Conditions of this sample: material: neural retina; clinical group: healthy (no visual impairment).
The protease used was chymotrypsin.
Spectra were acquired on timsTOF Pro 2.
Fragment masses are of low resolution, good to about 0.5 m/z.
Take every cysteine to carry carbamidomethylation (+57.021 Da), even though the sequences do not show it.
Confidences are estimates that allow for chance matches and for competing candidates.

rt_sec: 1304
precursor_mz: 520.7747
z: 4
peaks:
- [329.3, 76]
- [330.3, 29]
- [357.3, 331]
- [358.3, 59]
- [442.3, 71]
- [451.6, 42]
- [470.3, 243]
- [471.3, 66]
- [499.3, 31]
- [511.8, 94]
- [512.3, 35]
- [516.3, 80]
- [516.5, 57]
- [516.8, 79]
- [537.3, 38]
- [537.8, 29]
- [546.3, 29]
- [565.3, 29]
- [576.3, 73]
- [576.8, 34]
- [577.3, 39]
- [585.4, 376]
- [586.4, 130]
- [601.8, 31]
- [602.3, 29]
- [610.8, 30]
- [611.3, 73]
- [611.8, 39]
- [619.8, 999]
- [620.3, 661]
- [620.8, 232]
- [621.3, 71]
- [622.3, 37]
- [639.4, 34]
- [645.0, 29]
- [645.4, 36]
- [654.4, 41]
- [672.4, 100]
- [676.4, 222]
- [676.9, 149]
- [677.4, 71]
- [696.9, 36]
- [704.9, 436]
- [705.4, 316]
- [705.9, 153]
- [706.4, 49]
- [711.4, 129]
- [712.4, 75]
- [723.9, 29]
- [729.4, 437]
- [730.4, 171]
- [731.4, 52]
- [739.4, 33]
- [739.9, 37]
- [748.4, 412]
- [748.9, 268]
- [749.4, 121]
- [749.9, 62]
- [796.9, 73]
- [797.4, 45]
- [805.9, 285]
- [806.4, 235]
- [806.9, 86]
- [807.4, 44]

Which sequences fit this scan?
RTVLDSGISEVRSDRDKF
Chance of being right: 99%

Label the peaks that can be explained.
329.3 = a3 | 357.3 = b3 | 358.3 = b3 isotope | 470.3 = b4 | 471.3 = b4 isotope | 511.8 = y8^2 | 565.3 = y4 | 576.3 = y9^2 | 585.4 = b5 | 586.4 = b5 isotope | 619.8 = y10^2 | 654.4 = b6-H2O | 672.4 = b6 | 676.4 = y11^2 | 704.9 = y12^2 | 711.4 = b7-H2O | 729.4 = b7 | 730.4 = b7 isotope | 748.4 = y13^2 | 805.9 = y14^2

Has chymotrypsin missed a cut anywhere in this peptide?
1 (after L4).

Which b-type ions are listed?
b3, b4, b5, b6 and b7.